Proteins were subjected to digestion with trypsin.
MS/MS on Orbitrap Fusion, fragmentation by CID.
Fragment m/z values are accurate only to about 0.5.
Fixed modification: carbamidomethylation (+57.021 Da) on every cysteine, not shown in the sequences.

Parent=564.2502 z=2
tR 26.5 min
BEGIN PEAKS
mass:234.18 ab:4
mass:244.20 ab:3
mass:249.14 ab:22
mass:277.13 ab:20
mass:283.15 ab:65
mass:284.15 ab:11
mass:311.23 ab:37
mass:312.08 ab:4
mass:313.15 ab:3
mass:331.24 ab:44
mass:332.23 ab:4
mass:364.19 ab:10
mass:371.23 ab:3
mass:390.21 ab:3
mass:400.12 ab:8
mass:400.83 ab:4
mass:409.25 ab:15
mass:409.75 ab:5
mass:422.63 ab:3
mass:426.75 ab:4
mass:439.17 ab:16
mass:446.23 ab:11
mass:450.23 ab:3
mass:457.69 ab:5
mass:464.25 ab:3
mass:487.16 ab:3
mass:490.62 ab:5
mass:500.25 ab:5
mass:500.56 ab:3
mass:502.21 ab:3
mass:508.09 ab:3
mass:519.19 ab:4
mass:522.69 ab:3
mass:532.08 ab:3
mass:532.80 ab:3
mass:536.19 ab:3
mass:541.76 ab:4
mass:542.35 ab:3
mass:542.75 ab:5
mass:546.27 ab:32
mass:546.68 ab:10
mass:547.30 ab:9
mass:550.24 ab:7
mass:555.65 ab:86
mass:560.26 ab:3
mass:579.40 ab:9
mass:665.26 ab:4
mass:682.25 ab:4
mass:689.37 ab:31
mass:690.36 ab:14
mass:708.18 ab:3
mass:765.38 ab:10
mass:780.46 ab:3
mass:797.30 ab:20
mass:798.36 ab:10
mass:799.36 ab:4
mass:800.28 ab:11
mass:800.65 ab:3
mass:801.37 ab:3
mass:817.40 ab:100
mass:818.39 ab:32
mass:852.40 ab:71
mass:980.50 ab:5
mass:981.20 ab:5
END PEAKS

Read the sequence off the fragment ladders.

The 2+ precursor ion, m/z 564.2502, has neutral mass 1126.486 Da.

y ions in order from the C-terminus, measured from water plus a proton (19.018):
y2 234.18: +215.16 = a gap consistent with K/Q + S, or N + T
y3 331.24: +97.06 = P
y4 446.23: +114.99 = D
y5 560.26: +114.03 = N
y6 689.37: +129.11 = E
y7 817.40: +128.03 = K/Q
y8 980.50: +163.10 = Y
Subtracting the last y ion from MH+: 146.99 = F

b ladder, starting at 1.007 for a proton, read from the N-terminus:
b2 311.23: +310.22 = a gap consistent with F + Y, or M(+15.99) + Y
b3 439.17: +127.94 = K/Q
b5 682.25: +243.08 = a gap consistent with D + K/Q, or E + N, or G + W, or R + S
b6 797.30: +115.05 = D
Subtract the last b ion from the whole peptide (MH+, less water): 312.18 = a gap consistent with R + R

These singly charged ions give only part of the sequence: FY(K/Q)ENDP<215.16>.

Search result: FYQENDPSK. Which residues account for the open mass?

SK accounts for the 215.16 gap (calc. 215.127).
Total: 1126.493 Da calculated, 1126.486 Da from the precursor.

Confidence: 99%
Annotation:
- y2+, 234.18
- y3+, 331.24
- y4+, 446.23
- y5+, 560.26
- y6+, 689.37
- y7+, 817.40
- y7++, 409.25
- y8+, 980.50
- b2+, 311.23
- b3+, 439.17
- b5+, 682.25
- b6+, 797.30
- y5-H2O+, 542.35
- y7-NH3+, 800.28
- b4-H2O+, 550.24
- b5-NH3+, 665.26
- a2+, 283.15
- prec-H2O++, 555.65
- y6+ M+1, 690.36
- b6+ M+1, 798.36
- y7+ M+1, 818.39